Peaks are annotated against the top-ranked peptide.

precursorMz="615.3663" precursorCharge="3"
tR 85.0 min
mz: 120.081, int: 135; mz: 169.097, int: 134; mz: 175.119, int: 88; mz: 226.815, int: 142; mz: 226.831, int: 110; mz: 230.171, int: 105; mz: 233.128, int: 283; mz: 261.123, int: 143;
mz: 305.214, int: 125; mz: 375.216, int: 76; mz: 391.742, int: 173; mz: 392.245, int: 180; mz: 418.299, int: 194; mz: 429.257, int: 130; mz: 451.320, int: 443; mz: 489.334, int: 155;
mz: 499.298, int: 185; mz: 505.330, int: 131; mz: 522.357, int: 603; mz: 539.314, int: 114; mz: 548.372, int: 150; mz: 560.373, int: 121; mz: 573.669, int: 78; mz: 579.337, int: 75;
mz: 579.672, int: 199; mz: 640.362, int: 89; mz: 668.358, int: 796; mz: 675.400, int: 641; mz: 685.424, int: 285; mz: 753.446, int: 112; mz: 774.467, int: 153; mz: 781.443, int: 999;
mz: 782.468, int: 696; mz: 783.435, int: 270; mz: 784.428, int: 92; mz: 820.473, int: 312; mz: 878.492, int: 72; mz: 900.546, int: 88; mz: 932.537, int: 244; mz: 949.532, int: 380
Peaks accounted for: y1+ (451.32) | y2+ (522.36) | y3+ (685.42) | y4+ (782.47) | y4++ (391.74) | b1+ (392.25) | b2+ (539.31) | b3+ (668.36) | b4+ (781.44) | b5+ (878.49) | b6+ (949.53) | y2-NH3+ (505.33) | a3+ (640.36) | a4+ (753.45) | internal-PA (169.10) | internal-PY-CO (233.13) | internal-PY (261.12) | Imm-F (120.08) | intact tag (305.21)
Best hit: [TMTpro]-SFELPALPYAK[TMTpro] (99%)
Modifications: a TMTpro tag on the N-terminus and a TMTpro tag on K11
Matched intensity: 62%
Cleavages seen: 10 of 10
Observed mass: 1843.077 Da
Order taken from the database: none

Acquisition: The digestion used trypsin. Instrument of acquisition: Orbitrap Fusion Lumos.